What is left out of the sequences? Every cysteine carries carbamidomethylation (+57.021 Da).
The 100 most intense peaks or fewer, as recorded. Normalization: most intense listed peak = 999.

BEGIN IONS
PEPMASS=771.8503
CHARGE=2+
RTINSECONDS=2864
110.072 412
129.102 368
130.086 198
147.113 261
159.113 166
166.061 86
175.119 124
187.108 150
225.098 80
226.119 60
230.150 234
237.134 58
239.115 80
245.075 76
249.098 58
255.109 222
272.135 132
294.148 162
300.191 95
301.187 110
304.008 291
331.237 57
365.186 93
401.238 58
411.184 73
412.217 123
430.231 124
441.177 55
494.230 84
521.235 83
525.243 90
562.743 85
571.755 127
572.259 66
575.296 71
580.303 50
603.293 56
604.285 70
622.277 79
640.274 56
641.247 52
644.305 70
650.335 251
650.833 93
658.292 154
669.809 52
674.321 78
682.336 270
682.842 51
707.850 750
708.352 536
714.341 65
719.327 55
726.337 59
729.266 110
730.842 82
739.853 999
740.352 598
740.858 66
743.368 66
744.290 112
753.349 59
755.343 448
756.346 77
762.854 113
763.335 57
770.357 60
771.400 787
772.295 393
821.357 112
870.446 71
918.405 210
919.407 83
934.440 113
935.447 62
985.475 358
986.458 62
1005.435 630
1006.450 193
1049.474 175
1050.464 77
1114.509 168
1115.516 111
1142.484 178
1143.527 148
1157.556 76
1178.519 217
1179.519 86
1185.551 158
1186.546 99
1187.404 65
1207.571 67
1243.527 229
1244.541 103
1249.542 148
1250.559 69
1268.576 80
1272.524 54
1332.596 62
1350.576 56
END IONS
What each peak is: 739.85 is p-CH4SO(2+) | 740.35 is p-CH4SO(2+) 13C | 129.10 is y(1)-H2O | 985.48 is b(9)-CH4SO | 682.34 is y(12)-CH4SO(2+) | 147.11 is y(1) | 230.15 is y(2)-CH4SO | 255.11 is b(2)-NH3 | 1178.52 is b(10) | 130.09 is y(1)-NH3 | 1049.47 is b(9) | 1114.51 is b(10)-CH4SO | 294.15 is y(2) | 1185.55 is b(11)-CH4SO | 1249.54 is b(11) | 272.14 is b(2) | 430.23 is y(4)-CH4SO | 762.85 is p-H2O(2+) | 934.44 is b(8) | 821.36 is b(7) | 1115.52 is b(10)-CH4SO 13C | 301.19 is y(3)-CH4SO | 1186.55 is b(11)-CH4SO 13C | 365.19 is y(3) | 525.24 is b(9)(2+) | 1179.52 is b(10) 13C | 494.23 is y(4) | 674.32 is b(6) | 411.18 is b(7)(2+) | 870.45 is b(8)-CH4SO | 575.30 is a(5) | 1207.57 is y(11)-CH4SO | 740.86 is p-CH4SO(2+) 13C2 | 714.34 is y(12)(2+) | 1332.60 is b(12)-CH4SO | 935.45 is b(8) 13C | 763.34 is p-NH3(2+) | 603.29 is b(5) | 682.84 is y(12)-CH4SO(2+) 13C
ID: DRPAYAM[Oxidation]IDEAM[Oxidation]K (99%)
Modified residues: oxidation on M7 and oxidation on M12
Calculated mass: 1541.6854 Da
Matched intensity: 42%
Cleavages seen: 10 of 12
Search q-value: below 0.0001
From protein: Cysteine synthase (cysK_2, A0AAI8QFI1)
Location: 41-53
Protein's organism: Helicobacter cinaedi
Probably mixed in: SVITHSYPHCWR [z=2] - 175.12 is y(1) | 187.11 is b(2) | 300.19 is b(3) | 401.24 is b(4) | 658.29 is y(4) | 755.34 is y(5) | 918.41 is y(6) | 1005.44 is y(7)

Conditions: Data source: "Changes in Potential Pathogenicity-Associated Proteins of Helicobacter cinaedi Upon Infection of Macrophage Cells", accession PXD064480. Organism(s): Helicobacter cinaedi CCUG 18818 = ATCC BAA-847. The sample: strain: ATCC BAA-847. The enzyme used for digestion was trypsin. Instrument used: Q Exactive HF.